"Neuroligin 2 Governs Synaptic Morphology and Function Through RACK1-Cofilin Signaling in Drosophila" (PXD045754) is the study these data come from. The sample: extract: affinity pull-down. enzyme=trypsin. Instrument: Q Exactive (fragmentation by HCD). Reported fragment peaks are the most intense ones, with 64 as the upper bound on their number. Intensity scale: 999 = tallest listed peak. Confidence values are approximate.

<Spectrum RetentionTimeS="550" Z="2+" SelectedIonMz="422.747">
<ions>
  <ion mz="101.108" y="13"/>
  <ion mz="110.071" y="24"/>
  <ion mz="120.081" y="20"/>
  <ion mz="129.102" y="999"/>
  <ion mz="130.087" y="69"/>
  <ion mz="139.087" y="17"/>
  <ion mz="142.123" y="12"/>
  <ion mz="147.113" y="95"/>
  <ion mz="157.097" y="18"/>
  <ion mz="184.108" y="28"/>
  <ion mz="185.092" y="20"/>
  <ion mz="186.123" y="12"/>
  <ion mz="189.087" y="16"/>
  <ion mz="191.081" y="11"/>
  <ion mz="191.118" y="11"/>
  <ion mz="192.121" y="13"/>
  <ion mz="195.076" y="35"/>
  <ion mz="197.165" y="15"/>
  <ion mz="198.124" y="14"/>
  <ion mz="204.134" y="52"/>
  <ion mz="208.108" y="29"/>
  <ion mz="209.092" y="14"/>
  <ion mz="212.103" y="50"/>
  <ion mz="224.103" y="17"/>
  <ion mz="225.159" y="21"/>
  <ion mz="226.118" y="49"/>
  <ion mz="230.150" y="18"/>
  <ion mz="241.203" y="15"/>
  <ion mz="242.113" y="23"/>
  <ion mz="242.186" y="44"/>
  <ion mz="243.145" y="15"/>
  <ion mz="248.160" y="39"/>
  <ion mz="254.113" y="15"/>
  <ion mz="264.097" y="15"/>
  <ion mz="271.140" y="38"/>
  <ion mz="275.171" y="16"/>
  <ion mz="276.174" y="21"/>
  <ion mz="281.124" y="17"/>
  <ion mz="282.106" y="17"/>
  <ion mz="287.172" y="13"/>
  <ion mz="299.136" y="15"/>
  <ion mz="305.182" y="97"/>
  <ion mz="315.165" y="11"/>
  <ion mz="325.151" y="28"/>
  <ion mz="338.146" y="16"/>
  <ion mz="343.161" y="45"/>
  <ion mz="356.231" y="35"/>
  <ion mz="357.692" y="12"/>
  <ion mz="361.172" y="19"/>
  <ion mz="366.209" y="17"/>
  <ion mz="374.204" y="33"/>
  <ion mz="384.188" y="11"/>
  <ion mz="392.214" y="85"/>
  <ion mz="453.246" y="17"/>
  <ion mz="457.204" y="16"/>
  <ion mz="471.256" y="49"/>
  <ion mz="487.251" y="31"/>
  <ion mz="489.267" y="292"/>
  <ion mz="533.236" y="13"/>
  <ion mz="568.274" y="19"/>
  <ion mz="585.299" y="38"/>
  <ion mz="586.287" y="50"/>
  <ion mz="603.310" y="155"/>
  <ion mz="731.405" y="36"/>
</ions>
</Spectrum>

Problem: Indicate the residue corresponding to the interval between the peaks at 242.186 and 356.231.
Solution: The match is asparagine (N): gap 114.045, residue mass 114.043.

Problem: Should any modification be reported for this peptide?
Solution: No modifications to list.

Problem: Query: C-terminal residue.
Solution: Residue: lysine (K).

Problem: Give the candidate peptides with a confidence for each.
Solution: LKNPSGTK
Confidence: 0.99

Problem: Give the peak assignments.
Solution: imm. K = 101.108 | y1-H2O = 129.102 | y1-NH3 = 130.087 | y1 = 147.113 | int(PSG-H2O) = 224.103 | b2-NH3 = 225.159 | y2-H2O = 230.150 | int(PSG) = 242.113 | b2 = 242.186 | y2 = 248.160 | int(NPS-H2O) = 281.124 | y3-H2O = 287.172 | int(NPS) = 299.136 | y3 = 305.182 | int(PSGT) = 343.161 | b3 = 356.231 | y7-NH3++ = 357.692 | y7++ = 366.209 | y4-H2O = 374.204 | y4 = 392.214 | y5-H2O = 471.256 | y5 = 489.267 | y6-H2O = 585.299 | y6-NH3 = 586.287 | y6 = 603.310 | y7 = 731.405

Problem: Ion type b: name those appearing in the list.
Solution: b2 and b3.

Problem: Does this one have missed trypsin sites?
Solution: Missed after K2; count 1.